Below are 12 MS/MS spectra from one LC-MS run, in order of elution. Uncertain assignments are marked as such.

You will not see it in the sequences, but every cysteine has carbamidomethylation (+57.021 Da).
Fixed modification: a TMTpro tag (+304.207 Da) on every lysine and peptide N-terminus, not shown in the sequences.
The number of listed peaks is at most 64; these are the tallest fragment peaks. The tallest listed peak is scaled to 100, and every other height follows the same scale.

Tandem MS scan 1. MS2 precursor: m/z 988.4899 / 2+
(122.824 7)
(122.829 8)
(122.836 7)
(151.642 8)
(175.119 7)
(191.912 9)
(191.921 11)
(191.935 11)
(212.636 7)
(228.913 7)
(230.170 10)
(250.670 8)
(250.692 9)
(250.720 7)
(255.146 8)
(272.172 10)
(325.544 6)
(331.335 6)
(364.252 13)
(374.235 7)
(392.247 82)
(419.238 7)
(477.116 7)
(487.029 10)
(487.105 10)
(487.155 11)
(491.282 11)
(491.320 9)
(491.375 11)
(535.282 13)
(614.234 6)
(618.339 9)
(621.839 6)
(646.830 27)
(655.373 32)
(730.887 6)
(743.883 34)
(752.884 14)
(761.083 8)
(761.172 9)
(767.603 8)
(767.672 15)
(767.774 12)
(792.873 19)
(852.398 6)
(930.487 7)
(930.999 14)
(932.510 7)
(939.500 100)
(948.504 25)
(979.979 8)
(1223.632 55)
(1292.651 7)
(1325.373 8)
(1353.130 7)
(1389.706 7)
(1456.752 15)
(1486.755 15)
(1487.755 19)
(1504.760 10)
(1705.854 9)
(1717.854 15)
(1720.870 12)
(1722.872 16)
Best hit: SPPS[+79.9663]PGHQSVQAFPR (0.99)
Matched peaks: parent-98^2 at 939.500, b(1) at 392.247, y(11) at 1223.632, y(14)-98^2 at 743.883, b(4)-98 at 655.373, y(12)-98^2 at 646.830, y(14)^2 at 792.873, y(14)-98 iso1 at 1487.755, y(14)-98 at 1486.755, y(9)^2 at 535.282, a(1) at 364.252, y(2) at 272.172, y(5) at 618.339, parent-17^2 at 979.979, y(2)-17 at 255.146, y(1) at 175.119, y(13)-98 at 1389.706, y(12)-98 at 1292.651, y(3) at 419.238, y(8) at 932.510

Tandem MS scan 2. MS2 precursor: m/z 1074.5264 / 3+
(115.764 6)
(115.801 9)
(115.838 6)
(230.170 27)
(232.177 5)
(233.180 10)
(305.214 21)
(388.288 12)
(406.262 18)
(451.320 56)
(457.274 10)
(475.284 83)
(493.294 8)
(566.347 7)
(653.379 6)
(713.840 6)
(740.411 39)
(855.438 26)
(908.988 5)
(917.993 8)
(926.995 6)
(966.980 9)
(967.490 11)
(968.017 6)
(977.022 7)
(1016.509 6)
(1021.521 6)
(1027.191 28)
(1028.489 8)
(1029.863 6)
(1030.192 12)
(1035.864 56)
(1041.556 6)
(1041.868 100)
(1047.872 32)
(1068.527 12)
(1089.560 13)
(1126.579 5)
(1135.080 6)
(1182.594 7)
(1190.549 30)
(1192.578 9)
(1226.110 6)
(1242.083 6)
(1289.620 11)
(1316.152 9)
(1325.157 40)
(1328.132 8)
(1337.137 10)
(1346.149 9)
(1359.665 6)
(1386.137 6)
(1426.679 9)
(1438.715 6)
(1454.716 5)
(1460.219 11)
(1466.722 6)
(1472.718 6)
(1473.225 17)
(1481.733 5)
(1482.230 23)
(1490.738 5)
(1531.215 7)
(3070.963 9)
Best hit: TS[+79.9663]PTSGEGTRPGGIIHVYGDDSSDK (0.50) or TSPT[+79.9663]SGEGTRPGGIIHVYGDDSSDK (0.35) or TSPTS[+79.9663]GEGTRPGGIIHVYGDDSSDK (0.10)
Localization is not certain.
Matched peaks for the leading candidate: parent-98^3 at 1041.868, b(2)-98 at 475.284, y(1) at 451.320, y(23)^2 at 1325.157, y(4) at 740.411, y(8) at 1190.549, y(5) at 855.438, tag ion at 305.214, b(1) at 406.262, y(18)^2 at 1089.560, parent-18^3 at 1068.527, b(16)^2 iso1 at 967.490, y(9) at 1289.620, b(24)-98^2 at 1337.137, y(10) at 1426.679, b(16)^2 at 966.980, y(23)-18^2 at 1316.152, b(16)-98^2 at 917.993, y(20)^2 at 1182.594, y(2) at 566.347, b(17)^2 at 1016.509, b(20)-98^2 at 1135.080, y(21)^2 at 1226.110, y(10)^2 at 713.840, b(24)^2 at 1386.137, y(3) at 653.379, y(24)-98^2 at 1359.665

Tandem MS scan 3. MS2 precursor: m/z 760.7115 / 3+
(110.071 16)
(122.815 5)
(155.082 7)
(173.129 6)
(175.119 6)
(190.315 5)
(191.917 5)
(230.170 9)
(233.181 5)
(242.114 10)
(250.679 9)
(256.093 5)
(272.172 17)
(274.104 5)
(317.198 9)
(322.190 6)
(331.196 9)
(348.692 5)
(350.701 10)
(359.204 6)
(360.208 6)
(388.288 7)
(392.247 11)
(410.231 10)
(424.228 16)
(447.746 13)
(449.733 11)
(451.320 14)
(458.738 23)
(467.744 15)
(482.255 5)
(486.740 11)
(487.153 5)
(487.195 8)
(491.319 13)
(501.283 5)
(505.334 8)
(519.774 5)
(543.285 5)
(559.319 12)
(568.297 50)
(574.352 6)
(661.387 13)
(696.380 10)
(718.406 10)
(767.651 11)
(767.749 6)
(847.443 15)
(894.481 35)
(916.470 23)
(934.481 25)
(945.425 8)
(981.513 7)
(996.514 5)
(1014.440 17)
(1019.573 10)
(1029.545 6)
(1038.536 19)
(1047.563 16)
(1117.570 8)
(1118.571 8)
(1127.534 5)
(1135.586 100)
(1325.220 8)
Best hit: SLS[+79.9663]SGESLPGSPTHSLSPR (0.65) or SLSS[+79.9663]GESLPGSPTHSLSPR (0.35)
Localization is not certain.
Matched peaks for the leading candidate: y(11) at 1135.586, y(11)^2 at 568.297, y(8) at 894.481, b(7)-98 at 934.481, y(10) at 1038.536, y(2) at 272.172, b(7)-18 at 1014.440, b(8)-98 at 1047.563, Imm-H at 110.071, b(6)-98 at 847.443, b(4)-98 at 661.387, y(8)^2 at 447.746, y(5) at 559.319, b(1) at 392.247, b(5)-98 at 718.406, int PGS at 242.114, y(6) at 696.380, b(2) at 505.334, y(11)-18 iso1 at 1118.571, b(6) at 945.425, y(11)-18 at 1117.570, y(9) at 981.513, int PG at 155.082, y(1) at 175.119, y(3) at 359.204, b(3)-98 at 574.352, int SGE-18 at 256.093, y(6)^2 at 348.692, b(8)-18 at 1127.534, int SGE at 274.104, y(10)^2 at 519.774, y(9)-18^2 at 482.255

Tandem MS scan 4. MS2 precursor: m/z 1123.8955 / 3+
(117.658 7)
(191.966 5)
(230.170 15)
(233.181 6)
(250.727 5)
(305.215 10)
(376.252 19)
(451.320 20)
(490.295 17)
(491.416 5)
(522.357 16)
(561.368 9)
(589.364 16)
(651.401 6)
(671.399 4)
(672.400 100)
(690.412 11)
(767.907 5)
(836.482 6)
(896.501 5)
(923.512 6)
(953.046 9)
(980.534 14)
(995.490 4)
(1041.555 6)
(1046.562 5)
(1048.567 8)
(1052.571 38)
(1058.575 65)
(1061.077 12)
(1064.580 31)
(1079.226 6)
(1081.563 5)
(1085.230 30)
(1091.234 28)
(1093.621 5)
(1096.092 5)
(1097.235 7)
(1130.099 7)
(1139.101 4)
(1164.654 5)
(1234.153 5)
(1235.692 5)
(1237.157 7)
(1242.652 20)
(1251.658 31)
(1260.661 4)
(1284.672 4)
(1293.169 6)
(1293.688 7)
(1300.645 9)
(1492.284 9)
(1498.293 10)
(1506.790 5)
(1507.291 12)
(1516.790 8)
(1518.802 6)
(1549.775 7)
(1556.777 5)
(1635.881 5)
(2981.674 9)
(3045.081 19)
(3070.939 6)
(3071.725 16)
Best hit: ANVT[+79.9663]PQSS[+79.9663]SELRPTTTAALGSGQEAK (0.65) or ANVT[+79.9663]PQS[+79.9663]SSELRPTTTAALGSGQEAK (0.30)
Localization is not certain.
Matched peaks for the leading candidate: b(4)-98 at 672.400, y(18)-17^2 at 1052.571, y(22)-98^2 at 1251.658, parent-98^3 at 1091.234, y(1) at 451.320, b(1) at 376.252, b(2) at 490.295, b(3) at 589.364, y(2) at 522.357, y(7) at 980.534, y(18)^2 at 1061.077, tag ion at 305.215, a(3) at 561.368, y(16)^2 at 953.046, y(22)^2 at 1300.645, y(5) at 836.482, y(6) at 923.512, y(3) at 651.401, y(14) at 1635.881, y(15)^2 at 896.501, y(9) at 1164.654, y(8) at 1093.621, y(10) at 1235.692, y(20)-98^2 at 1139.101, b(6) at 995.490

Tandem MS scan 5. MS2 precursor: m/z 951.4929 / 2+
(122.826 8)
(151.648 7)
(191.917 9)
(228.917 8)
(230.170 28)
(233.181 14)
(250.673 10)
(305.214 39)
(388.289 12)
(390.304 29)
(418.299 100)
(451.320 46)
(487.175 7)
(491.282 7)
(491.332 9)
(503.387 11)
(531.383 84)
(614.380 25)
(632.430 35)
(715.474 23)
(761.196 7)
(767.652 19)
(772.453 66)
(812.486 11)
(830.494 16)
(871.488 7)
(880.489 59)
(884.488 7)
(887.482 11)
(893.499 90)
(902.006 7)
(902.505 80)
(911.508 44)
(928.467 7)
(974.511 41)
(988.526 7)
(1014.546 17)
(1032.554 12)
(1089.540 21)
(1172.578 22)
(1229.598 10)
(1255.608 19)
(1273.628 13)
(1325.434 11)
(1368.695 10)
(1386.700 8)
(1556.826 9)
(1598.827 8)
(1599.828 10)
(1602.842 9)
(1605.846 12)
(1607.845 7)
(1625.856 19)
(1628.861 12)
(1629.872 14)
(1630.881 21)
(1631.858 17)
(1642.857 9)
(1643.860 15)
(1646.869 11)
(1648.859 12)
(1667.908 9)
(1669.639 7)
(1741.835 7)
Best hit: LITT[+79.9663]DSDGTYK (0.99)
Matched peaks: b(1) at 418.299, b(2) at 531.383, parent-98^2 at 902.505, y(4) at 772.453, y(1) at 451.320, y(6) at 974.511, tag ion at 305.214, b(3) at 632.430, a(1) at 390.304, y(2) at 614.380, b(4)-98 at 715.474, y(8)-98 at 1172.578, y(7) at 1089.540, b(5)-98 at 830.494, y(9)-98 at 1273.628, b(7)-98 at 1032.554, y(5) at 887.482, a(2) at 503.387, y(10)-98 at 1386.700, b(5) at 928.467

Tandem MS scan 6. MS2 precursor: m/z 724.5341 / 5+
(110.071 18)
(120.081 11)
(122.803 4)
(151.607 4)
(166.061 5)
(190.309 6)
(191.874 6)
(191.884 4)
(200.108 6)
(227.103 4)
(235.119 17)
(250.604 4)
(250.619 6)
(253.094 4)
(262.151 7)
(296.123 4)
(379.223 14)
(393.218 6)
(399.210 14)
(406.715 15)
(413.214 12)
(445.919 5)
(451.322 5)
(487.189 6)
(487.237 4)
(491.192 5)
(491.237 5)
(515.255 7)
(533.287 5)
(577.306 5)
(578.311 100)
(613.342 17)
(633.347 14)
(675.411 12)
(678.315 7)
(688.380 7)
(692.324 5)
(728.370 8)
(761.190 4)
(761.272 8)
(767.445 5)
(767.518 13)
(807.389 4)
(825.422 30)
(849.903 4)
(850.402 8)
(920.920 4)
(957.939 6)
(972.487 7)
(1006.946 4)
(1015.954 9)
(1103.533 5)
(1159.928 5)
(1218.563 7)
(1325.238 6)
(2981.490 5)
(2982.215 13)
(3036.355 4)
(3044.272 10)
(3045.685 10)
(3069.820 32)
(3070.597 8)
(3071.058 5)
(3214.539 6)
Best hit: ASDPHLGT[+79.9663]LSPEDSELETHDMFPDTIHSR (0.65) or ASDPHLGTLS[+79.9663]PEDSELETHDMFPDTIHSR (0.35)
Localization is not certain.
Matched peaks for the leading candidate: b(3) at 578.311, y(7) at 825.422, Imm-H at 110.071, int PH at 235.119, y(5) at 613.342, b(5)^2 at 406.715, y(3) at 399.210, b(10)-98^2 at 633.347, y(7)^2 at 413.214, Imm-F at 120.081, y(6) at 728.370, y(14)^2 iso1 at 850.402, y(10) at 1218.563, y(2) at 262.151, y(11)^2 at 678.315, y(8) at 972.487, y(3)^2 at 200.108, y(16)^2 at 957.939, y(9) at 1103.533, b(8)-98^2 at 533.287, y(17)-17^2 at 1006.946, y(14)^2 at 849.903, int HD at 253.094, int PE at 227.103

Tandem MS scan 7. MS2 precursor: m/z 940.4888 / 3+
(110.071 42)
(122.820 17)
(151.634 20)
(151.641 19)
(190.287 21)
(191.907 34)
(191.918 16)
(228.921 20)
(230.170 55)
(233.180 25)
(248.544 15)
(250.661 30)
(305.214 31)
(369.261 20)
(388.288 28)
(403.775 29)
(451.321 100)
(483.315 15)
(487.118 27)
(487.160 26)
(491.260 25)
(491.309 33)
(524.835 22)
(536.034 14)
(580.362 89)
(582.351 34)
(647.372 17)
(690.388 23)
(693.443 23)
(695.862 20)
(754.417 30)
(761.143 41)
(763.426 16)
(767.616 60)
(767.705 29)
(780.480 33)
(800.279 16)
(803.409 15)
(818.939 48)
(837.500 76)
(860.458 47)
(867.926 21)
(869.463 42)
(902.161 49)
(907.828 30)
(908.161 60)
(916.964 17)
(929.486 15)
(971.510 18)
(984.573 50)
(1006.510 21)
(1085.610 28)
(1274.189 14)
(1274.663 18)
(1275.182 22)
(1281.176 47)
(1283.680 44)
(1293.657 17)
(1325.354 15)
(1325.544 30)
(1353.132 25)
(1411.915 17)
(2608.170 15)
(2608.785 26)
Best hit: KS[+79.9663]LEDESQETFGSLEK (0.99)
Matched peaks: y(1) at 451.321, y(2) at 580.362, y(5) at 837.500, parent-98^3 iso1 at 908.161, y(6) at 984.573, b(9)-98^2 at 818.939, b(10)-98^2 at 869.463, b(5)-98^2 at 582.351, y(4) at 780.480, tag ion at 305.214, parent-98^3 at 907.828, b(8)-98^2 at 754.417, b(2)-98^2 at 403.775, y(7) at 1085.610, y(3) at 693.443, b(7)-98^2 at 690.388, b(4)-98^2 at 524.835, b(9)^2 at 867.926, b(6)^2 at 695.862, b(1)^2 at 369.261, b(12)-98^2 at 971.510, b(8)^2 at 803.409

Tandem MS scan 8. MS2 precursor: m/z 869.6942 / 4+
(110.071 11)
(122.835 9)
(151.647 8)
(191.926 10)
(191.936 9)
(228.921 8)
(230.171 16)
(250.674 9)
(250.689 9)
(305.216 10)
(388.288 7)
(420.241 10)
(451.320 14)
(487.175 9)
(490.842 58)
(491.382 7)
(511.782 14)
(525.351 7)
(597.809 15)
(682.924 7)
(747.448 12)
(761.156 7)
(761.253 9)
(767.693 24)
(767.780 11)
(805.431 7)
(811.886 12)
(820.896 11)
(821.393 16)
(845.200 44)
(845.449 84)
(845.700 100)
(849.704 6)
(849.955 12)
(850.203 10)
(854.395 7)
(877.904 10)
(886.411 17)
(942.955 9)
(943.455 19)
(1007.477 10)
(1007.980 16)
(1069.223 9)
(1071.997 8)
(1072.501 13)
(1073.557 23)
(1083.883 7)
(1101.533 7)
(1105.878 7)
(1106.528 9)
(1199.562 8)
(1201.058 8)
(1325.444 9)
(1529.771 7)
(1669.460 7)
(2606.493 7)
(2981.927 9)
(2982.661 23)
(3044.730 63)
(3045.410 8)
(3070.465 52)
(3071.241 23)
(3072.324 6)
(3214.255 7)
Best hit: DRFGLEGDEESTMLEESVS[+79.9663]PKK (0.98)
Matched peaks: parent-98^4 iso2 at 845.700, parent-98^4 iso1 at 845.449, y(3)^2 at 490.842, parent-98^4 at 845.200, b(14)^2 iso1 at 943.455, b(13)^2 at 886.411, b(15)^2 iso1 at 1007.980, b(12)^2 iso1 at 821.393, b(8)^2 at 597.809, b(6)^2 at 511.782, y(1) at 451.320, b(16)^2 iso1 at 1072.501, y(8)-98^2 at 747.448, b(12)-18^2 at 811.886, b(12)^2 at 820.896, b(13)-17^2 at 877.904, b(1) at 420.241, tag ion at 305.216, b(15)^2 at 1007.477, b(14)^2 at 942.955, b(16)^2 at 1071.997, b(19)-98^2 at 1199.562, y(7)-98^2 at 682.924, y(4)-98^2 at 525.351

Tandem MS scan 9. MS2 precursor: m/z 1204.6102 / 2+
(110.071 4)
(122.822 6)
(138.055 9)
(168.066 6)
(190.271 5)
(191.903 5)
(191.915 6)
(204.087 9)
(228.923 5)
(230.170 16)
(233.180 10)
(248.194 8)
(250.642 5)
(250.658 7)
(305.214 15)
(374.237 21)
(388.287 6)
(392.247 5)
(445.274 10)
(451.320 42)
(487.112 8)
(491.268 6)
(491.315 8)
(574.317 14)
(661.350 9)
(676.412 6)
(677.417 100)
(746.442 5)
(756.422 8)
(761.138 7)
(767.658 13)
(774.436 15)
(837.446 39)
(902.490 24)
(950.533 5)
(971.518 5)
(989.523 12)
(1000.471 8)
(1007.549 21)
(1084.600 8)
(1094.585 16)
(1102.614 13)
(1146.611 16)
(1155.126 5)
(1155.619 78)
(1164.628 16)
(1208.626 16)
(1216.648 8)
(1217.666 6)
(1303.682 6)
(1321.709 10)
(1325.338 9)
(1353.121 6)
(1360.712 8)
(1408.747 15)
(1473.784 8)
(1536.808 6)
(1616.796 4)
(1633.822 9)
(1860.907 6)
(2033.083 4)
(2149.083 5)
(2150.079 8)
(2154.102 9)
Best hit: S[+79.9663]AESLQSLNSGLCPEK (0.98)
Matched peaks: y(3) at 677.417, parent-98^2 at 1155.619, y(1) at 451.320, y(4) at 837.446, b(6)-98 at 902.490, y(6) at 1007.549, y(8) at 1208.626, y(7) at 1094.585, y(10) at 1408.747, b(5)-98 at 774.436, tag ion at 305.214, b(3)-98 at 574.317, b(8)-98 at 1102.614, b(7)-98 at 989.523, y(9) at 1321.709, b(2)-98 at 445.274, b(13)-98 at 1633.822, b(12)-98 at 1473.784, b(9)-98 at 1216.648, b(6) at 1000.471, b(11)-98 at 1360.712, b(10)-98 at 1303.682, y(11) at 1536.808, y(5) at 950.533

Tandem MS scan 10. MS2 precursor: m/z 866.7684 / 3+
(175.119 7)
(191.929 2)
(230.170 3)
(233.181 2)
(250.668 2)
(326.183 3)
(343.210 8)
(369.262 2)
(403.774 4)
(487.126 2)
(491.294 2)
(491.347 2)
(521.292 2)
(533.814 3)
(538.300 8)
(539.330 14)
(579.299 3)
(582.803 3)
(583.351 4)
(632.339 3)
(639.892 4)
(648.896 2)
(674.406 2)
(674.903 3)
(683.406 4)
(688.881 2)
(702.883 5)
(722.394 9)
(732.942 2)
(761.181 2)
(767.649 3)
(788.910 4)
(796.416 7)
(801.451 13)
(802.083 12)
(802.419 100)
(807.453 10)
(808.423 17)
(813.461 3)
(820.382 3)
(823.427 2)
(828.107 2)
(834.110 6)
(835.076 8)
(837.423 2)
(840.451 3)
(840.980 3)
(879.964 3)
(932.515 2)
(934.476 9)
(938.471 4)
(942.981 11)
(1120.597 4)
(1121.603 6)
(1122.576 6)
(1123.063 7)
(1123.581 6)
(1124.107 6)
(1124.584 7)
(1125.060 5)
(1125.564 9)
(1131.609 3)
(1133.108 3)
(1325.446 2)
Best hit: KS[+79.9663]MEVLSVTDGGS[+79.9663]PVPAR (0.99)
Matched peaks: y(5) at 539.330, y(8)-98 at 722.394, y(3) at 343.210, y(1) at 175.119, parent-98^3 at 834.110, b(7)-98^2 at 683.406, b(2)-98^2 at 403.774, b(6)-98^2 at 639.892, b(5)-98^2 at 583.351, y(10)-98 at 938.471, b(10)-98^2 at 840.980, b(4)^2 at 582.803, y(3)-17 at 326.183, b(5)^2 at 632.339, b(4)-98^2 at 533.814, b(6)^2 at 688.881, y(9)-98 at 837.423, b(1)^2 at 369.262, b(8)-98^2 at 732.942

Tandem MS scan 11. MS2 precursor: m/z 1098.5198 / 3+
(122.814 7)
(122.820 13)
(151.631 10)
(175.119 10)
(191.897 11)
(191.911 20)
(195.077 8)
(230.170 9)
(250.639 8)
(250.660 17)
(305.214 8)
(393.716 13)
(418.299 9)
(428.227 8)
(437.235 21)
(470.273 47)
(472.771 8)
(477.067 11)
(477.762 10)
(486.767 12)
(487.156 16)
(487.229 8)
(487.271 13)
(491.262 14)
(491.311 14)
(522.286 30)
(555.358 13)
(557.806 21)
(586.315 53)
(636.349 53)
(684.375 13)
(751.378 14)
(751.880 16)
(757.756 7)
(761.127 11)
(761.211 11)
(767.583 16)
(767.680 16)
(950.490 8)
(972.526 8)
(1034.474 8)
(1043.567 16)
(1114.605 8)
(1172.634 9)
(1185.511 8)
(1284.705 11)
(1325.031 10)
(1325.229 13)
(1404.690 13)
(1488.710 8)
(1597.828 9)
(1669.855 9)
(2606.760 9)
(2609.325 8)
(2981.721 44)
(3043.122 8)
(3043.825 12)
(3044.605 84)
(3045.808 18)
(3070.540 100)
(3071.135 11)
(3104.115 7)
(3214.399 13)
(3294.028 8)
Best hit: LHACSVAAGIT[+79.9663]AASPPLEDQWPS[+79.9663]PPTR (0.75) or LHACSVAAGITAAS[+79.9663]PPLEDQWPS[+79.9663]PPTR (0.25)
Localization is not certain.
Matched peaks for the leading candidate: y(6)-98 at 636.349, b(9)^2 at 586.315, y(4) at 470.273, b(7)^2 at 522.286, b(5)^2 at 437.235, b(8)^2 at 557.806, y(13)-98^2 iso1 at 751.880, b(7) at 1043.567, y(13)-98^2 at 751.378, b(6)^2 iso1 at 487.271, b(11)-98^2 at 684.375, y(12)-98 at 1404.690, b(2) at 555.358, b(4)^2 at 393.716, b(6)^2 at 486.767, b(10) at 1284.705, b(6)-18^2 at 477.762, y(1) at 175.119, b(1) at 418.299, b(6) at 972.526, b(8) at 1114.605, tag ion at 305.214, b(5)-18^2 at 428.227, y(8)-98 at 950.490

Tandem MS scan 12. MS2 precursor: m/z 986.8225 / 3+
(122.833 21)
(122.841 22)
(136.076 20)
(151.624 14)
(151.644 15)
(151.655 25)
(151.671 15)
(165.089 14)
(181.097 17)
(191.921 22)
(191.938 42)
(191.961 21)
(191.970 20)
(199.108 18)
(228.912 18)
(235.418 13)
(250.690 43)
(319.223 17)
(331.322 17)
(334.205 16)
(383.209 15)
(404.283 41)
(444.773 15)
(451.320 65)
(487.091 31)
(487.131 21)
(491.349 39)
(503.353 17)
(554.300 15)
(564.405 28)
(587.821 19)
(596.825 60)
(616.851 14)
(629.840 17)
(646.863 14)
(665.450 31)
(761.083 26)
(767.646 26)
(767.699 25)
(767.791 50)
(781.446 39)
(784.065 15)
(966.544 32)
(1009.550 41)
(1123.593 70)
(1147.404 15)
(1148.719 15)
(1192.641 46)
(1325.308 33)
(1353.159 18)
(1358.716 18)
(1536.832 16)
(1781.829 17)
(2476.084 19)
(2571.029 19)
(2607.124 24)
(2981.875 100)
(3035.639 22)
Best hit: VVYDLDNPTYTT[+79.9663]PEEGDTLK (0.40) or VVYDLDNPT[+79.9663]YTTPEEGDTLK (0.25) or VVYDLDNPTY[+79.9663]TTPEEGDTLK (0.20) or VVYDLDNPTYT[+79.9663]TPEEGDTLK (0.20)
Localization is not certain.
Matched peaks for the leading candidate: b(7) at 1123.593, y(1) at 451.320, y(8)^2 at 596.825, y(8) at 1192.641, b(1) at 404.283, b(6) at 1009.550, b(4) at 781.446, y(6) at 966.544, y(3) at 665.450, y(2) at 564.405, Imm-Y at 136.076, y(8)-18^2 at 587.821, b(2) at 503.353

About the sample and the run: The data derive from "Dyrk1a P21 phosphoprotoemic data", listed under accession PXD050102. Source organism: Mus musculus. The study characterises knock-in mice carrying a human autism-linked Dyrk1a frameshift mutation (I48K) and tests whether early chronic lithium treatment rescues their phenotypes. Whole-brain phospho-proteomes were compared between wild-type and mutant mice, vehicle- or lithium-treated, at postnatal day 21. Only two fraction runs are deposited, so each run likely holds several conditions. The sample: material: whole brain; time: postnatal day 21; extract: phosphopeptide immunoaffinity enrichment. Digestion was done with trypsin. Precursors were fragmented using HCD; instrument: Orbitrap Fusion.